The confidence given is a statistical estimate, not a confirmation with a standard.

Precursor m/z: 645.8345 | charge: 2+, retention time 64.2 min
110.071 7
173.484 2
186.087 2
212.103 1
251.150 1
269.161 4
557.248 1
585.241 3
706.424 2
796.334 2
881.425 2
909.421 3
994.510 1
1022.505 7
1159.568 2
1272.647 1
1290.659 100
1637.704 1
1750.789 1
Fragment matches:
269.16 y2 +HL
706.42 y6
186.09 b2 +GQ
585.24 b5 +FDH
796.33 b7 +PN
909.42 b8 +I
1022.51 b9 +I
1159.57 b10 +H
251.15 y2-H2O
557.25 a5
881.43 a8
994.51 a9
1290.66 precursor
110.07 immonium H
Match: GQFDHPNIIHL (confidence 0.99)
Calculated monoisotopic mass: 1289.6517 Da | Precursor mass error: +2.2 ppm | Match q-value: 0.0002 | Measured neutral mass: 1289.654 Da | Order taken from the database: G1-Q2, F3-H5, P6-N7

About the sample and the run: Sample: Homo sapiens. Recorded for this sample: run type: fraction series; strain: SK-N-MC expressing HLA-A*02:01; material: cells; health: Ewing sarcoma; treatment: untreated; extract: HLA class I peptides (bb7.2 immunoprecipitation); fraction: 4. Digestion enzyme: none used. Instrument: Orbitrap Fusion.